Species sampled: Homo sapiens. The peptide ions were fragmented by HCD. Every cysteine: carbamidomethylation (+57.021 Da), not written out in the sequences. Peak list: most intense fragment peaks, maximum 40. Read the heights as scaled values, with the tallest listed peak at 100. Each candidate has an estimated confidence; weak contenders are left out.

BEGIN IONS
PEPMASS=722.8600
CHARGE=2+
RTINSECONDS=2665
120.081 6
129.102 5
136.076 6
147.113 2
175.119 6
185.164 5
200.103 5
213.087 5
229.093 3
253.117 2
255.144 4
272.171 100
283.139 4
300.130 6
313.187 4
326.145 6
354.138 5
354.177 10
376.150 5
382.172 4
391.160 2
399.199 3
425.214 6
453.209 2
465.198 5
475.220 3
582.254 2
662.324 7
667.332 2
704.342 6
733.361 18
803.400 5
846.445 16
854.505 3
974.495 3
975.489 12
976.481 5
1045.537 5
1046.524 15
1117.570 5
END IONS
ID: VGGNAAQ(deam)LAQFDPR
Posterior probability: 99%
PTMs: deamidation on Q7
Molecular formula: C62H97N19O21
Precursor mass error: -3.6 ppm
Matched intensity: 72%
Bond coverage: 8 of 13
Organism: Homo sapiens
Observed mass: 1443.705 Da
Order not fixed by the main ion series: V1-N4, Q10-D12
Peak labels: 175.119 is y1, 272.171 is y2, 662.324 is y5, 733.361 is y6, 846.445 is y7, 975.489 is y8, 1046.524 is y9, 1117.570 is y10, 399.199 is b5, 255.144 is y2-NH3, 382.172 is b5-NH3, 453.209 is b6-NH3, 582.254 is b7-NH3, 129.102 is a2, 200.103 is AQ internal, 213.087 is DP internal, 229.093 is GGN internal, 300.130 is GGNA internal, 313.187 is LAQ internal, 391.160 is QFD internal, 120.081 is Imm-F